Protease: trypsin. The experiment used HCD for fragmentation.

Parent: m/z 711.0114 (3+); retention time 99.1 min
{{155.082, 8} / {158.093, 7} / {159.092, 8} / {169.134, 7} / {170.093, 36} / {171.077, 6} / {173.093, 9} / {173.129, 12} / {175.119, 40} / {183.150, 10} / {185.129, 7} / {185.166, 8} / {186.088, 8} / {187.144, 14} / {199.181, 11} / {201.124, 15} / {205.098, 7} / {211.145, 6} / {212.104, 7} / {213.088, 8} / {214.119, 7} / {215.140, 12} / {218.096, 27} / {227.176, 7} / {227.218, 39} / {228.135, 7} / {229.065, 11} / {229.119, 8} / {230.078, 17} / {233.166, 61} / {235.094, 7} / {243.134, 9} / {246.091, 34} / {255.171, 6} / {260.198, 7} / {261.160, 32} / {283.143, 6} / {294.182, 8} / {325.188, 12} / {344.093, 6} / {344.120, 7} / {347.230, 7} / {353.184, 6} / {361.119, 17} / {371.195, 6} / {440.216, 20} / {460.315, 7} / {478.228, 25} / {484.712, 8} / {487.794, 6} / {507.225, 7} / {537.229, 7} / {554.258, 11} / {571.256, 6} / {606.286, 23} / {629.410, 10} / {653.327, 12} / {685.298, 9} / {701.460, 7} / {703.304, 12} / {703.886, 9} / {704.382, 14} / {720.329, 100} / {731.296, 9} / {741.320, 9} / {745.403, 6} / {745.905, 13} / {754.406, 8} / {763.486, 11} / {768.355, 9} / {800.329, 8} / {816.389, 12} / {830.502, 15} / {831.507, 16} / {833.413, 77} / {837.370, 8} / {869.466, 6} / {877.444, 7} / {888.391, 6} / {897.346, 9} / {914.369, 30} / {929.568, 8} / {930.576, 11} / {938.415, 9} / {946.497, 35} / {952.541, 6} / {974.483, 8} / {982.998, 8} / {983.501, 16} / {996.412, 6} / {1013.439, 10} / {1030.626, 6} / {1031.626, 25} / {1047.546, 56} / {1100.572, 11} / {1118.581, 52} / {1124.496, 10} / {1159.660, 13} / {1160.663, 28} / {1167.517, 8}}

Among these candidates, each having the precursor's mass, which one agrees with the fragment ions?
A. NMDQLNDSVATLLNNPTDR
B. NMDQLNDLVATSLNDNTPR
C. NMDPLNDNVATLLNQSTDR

C
The counts of b and y ions that match are 3 for A, 3 for B and 15 for C.

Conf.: 0.99
Ion assignments:
m/z 155.082: internal AT-H2O
m/z 158.093: y1-NH3
m/z 173.093: internal AT
m/z 175.119: y1
m/z 183.150: internal PL-CO
m/z 187.144: internal TL-CO
m/z 199.181: internal LL-CO
m/z 211.145: internal PL
m/z 213.088: internal DP
m/z 214.119: internal NV
m/z 215.140: internal TL
m/z 218.096: a2
m/z 227.176: internal LL
m/z 228.135: internal LN
m/z 229.065: b2-NH3
m/z 230.078: internal ND
m/z 246.091: b2
m/z 325.188: internal PLN
m/z 344.093: b3-NH3
m/z 344.120: internal NDN
m/z 361.119: b3
m/z 440.216: internal DPLN
m/z 478.228: y4
m/z 554.258: internal PLNDN
m/z 571.256: b5
m/z 606.286: y5
m/z 653.327: internal PLNDNV
m/z 685.298: b6
m/z 703.304: y6-NH3
m/z 720.329: y6
m/z 800.329: b7
m/z 816.389: y7-NH3
m/z 833.413: y7
m/z 877.444: y16-NH3²⁺
m/z 897.346: b8-NH3
m/z 914.369: b8
m/z 946.497: y8
m/z 996.412: b9-NH3
m/z 1013.439: b9
m/z 1047.546: y9
m/z 1100.572: y10-H2O
m/z 1118.581: y10
m/z 1167.517: b11-H2O